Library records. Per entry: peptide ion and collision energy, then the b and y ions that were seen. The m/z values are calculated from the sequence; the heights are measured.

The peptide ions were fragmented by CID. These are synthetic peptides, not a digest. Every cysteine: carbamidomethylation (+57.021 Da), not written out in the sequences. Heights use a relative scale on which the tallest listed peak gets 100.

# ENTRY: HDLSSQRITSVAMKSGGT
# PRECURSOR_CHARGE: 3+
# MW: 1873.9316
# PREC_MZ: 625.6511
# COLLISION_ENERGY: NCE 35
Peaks
    225.121=1 (y5^2)
    253.093=24 (b2)
    321.140=2 (y4)
    366.177=5 (b3)
    412.704=8 (b7^2)
    449.235=8 (y5)
    453.209=3 (b4)
    469.734=9 (y10^2)
    519.770=14 (b9^2)
    526.276=3 (y11^2)
    540.241=2 (b5)
    563.286=12 (b10^2)
    580.276=19 (y6)
    604.327=18 (y12^2)
    612.820=5 (b11^2)
    648.339=56 (b12^2)
    651.313=15 (y7)
    668.300=4 (b6)
    711.872=10 (y14^2)
    713.859=26 (b13^2)
    750.381=5 (y8)
    755.388=45 (y15^2)
    777.906=10 (b14^2)
    811.930=100 (y16^2)
    821.422=3 (b15^2)
    824.401=2 (b7)
    837.413=8 (y9)
    849.933=3 (b16^2)
    869.444=88 (y17^2)
    878.444=7 (b17^2)
    937.485=2 (b8)
    938.461=5 (y10)
    1051.545=1 (y11)
    1224.633=1 (b11)
    1295.670=2 (b12)

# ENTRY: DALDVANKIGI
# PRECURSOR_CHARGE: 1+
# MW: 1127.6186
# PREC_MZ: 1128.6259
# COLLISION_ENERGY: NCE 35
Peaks
    415.182=2 (b4)
    430.302=2 (y4)
    514.251=5 (b5)
    544.345=4 (y5)
    585.288=9 (b6)
    615.382=4 (y6)
    699.331=7 (b7)
    714.451=6 (y7)
    827.426=11 (b8)
    829.478=2 (y8)
    940.510=100 (b9)
    942.562=2 (y9)
    997.531=11 (b10)
    1013.599=7 (y10)

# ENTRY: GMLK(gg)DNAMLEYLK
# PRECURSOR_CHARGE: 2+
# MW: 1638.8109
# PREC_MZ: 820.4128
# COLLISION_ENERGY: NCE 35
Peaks
    260.197=5 (y2)
    302.153=5 (b3)
    423.260=28 (y3)
    434.236=2 (y7^2)
    488.223=1 (b8^2)
    491.257=1 (y8^2)
    544.291=32 (b4)
    544.765=6 (b9^2)
    548.771=1 (y9^2)
    552.303=30 (y4)
    609.286=1 (b10^2)
    659.318=15 (b5)
    665.387=30 (y5)
    669.840=94 (y10^2)
    690.818=3 (b11^2)
    726.382=100 (y11^2)
    747.360=4 (b12^2)
    773.361=8 (b6)
    791.902=17 (y12^2)
    796.427=26 (y6)
    844.398=9 (b7)
    867.464=21 (y7)
    975.439=16 (b8)
    981.507=33 (y8)
    1088.523=20 (b9)
    1096.534=100 (y9)
    1217.565=23 (b10)
    1338.672=18 (y10)
    1380.629=13 (b11)
    1451.756=3 (y11)
    1493.713=14 (b12)